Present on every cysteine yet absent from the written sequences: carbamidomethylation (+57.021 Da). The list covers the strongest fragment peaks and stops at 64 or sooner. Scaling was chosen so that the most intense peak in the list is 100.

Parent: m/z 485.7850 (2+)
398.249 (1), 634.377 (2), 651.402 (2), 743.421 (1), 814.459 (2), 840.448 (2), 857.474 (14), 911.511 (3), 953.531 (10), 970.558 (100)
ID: RAVAPRMGL 90%
Chemical formula: C41H75N15O10S; Calculated monoisotopic mass: 969.5542 Da; Matched intensity: 79%; Backbone bonds with an ion: 4 of 8; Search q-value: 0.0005; Order taken from the database: V3-A4, P5-R6, M7-L9
Marked peaks:
398.249 1 b_4
634.377 2 b_6-NH3
651.402 2 b_6
743.421 1 y_7
814.459 2 y_8
840.448 2 unassigned
857.474 14 unassigned
911.511 3 unassigned
953.531 10 unassigned
970.558 100 parent

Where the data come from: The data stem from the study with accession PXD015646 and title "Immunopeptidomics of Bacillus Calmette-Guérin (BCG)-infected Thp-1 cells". Conditions of this sample: organism: Homo sapiens infected with Mycobacterium bovis BCG; strain: THP-1; material: macrophage-like cells (PMA-differentiated); treatment: infection with BCG-GFP; extract: HLA class I-bound peptides (W6/32 immunoprecipitation); fraction: pooled odd HPLC fractions. Protease treatment was omitted before the peptides were measured. The mass spectrometer used for acquisition was Orbitrap Fusion Lumos.